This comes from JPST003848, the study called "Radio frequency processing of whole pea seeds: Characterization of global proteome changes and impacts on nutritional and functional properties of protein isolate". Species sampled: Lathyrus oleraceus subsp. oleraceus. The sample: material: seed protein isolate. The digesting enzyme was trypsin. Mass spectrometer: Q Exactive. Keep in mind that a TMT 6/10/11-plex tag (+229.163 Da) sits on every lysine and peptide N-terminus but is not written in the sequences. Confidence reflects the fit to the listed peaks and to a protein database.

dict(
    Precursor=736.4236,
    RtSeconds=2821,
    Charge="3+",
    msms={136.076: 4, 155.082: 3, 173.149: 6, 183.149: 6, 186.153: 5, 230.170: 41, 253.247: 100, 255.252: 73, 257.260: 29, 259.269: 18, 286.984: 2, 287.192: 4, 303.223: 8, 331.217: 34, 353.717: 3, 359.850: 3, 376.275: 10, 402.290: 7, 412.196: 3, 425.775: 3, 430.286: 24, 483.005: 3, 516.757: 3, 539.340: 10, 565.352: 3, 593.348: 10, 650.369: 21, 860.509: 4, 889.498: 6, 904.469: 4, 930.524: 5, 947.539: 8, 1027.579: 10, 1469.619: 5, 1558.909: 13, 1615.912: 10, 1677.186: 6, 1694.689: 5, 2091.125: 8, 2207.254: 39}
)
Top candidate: TVYGPISPTGNRPVYK - near certain
Precursor mass error: -1.2 ppm
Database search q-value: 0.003
Protein's organism: Pisum sativum
Measured neutral mass: 2206.249 Da
Residues whose order the peaks leave open: P5-I6, P8-V14
What each peak is: 136.076: imm Y, 230.170: intact tag, 303.223: a1, 331.217: b1, 376.275: y1, 402.290: a2, 430.286: b2, 539.340: y2, 565.352: a3, 593.348: b3, 650.369: b4, 860.509: b6, 889.498: y14++, 947.539: b7, 2207.254: p